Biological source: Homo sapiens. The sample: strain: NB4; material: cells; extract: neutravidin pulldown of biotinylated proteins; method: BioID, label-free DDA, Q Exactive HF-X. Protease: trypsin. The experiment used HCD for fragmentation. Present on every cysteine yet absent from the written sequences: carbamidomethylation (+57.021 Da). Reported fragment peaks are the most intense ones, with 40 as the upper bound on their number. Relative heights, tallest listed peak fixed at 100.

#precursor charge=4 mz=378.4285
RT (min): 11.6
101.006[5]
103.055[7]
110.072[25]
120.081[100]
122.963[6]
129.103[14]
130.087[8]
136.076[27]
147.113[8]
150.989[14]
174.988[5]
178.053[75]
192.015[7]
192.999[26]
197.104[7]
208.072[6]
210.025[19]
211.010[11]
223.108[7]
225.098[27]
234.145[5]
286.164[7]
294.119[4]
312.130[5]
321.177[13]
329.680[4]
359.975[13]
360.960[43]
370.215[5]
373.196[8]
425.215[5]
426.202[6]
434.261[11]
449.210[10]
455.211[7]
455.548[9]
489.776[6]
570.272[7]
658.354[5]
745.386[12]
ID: FSHSGSYSSHISSK
Confidence in the match: 0.99
Also possible: none close
Formula: C65H95N19O23; Calculated mass: 1509.6848 Da; Precursor error: +0.0 ppm; Cleavages seen: 10 of 13; Order not fixed by the main ion series: S4-Y7
Peak identities:
| m/z | ion |
|---|---|
| 110.07 | imm H |
| 120.08 | imm F |
| 129.10 | y1-H2O |
| 130.09 | y1-NH3 |
| 136.08 | imm Y |
| 147.11 | y1 |
| 197.10 | internal SH-CO |
| 225.10 | internal SH |
| 234.15 | y2 |
| 286.16 | y5++ |
| 294.12 | internal SHS-H2O |
| 312.13 | internal SHS |
| 321.18 | y3 |
| 329.68 | y6++ |
| 373.20 | y7++ |
| 425.22 | internal SSHI |
| 426.20 | y12+++ |
| 434.26 | y4 |
| 455.21 | y13+++ |
| 455.55 | y13+++ iso1 |
| 570.27 | y11++ |
| 658.35 | y6 |
| 745.39 | y7 |